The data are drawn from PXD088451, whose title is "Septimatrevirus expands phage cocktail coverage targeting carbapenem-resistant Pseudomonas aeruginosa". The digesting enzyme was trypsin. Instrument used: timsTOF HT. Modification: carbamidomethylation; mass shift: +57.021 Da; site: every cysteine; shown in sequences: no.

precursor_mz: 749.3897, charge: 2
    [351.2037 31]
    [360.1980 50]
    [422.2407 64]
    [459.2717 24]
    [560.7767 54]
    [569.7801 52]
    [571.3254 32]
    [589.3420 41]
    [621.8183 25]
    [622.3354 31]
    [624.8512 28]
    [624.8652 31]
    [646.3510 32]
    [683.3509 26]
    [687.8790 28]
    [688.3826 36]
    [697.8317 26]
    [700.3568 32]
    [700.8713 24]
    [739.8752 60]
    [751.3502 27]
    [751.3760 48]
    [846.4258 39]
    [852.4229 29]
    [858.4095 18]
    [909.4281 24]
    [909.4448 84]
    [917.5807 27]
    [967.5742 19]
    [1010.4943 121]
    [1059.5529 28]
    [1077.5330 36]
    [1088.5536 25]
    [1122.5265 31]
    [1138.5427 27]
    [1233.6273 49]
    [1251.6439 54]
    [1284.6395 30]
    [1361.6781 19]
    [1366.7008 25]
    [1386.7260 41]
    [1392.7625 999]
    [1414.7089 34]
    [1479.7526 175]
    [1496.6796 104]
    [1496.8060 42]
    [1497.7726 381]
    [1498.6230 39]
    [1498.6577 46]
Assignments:
360.1980 y3
459.2717 y4
622.3354 y5
751.3760 y6
852.4229 y7
909.4448 y8
1010.4943 y9
1138.5427 y10
569.7801 y10++
1251.6439 y11
589.3420 b5
646.3510 b6
560.7767 y10-H2O++
1233.6273 y11-H2O
571.3254 b5-H2O
1497.7726 prec
Peptide call: VFIQTGTEYVGQR
Estimated probability: 0.99
Modifications: none; Intensity explained: 33%; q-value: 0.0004; Precursor neutral mass: 1496.765 Da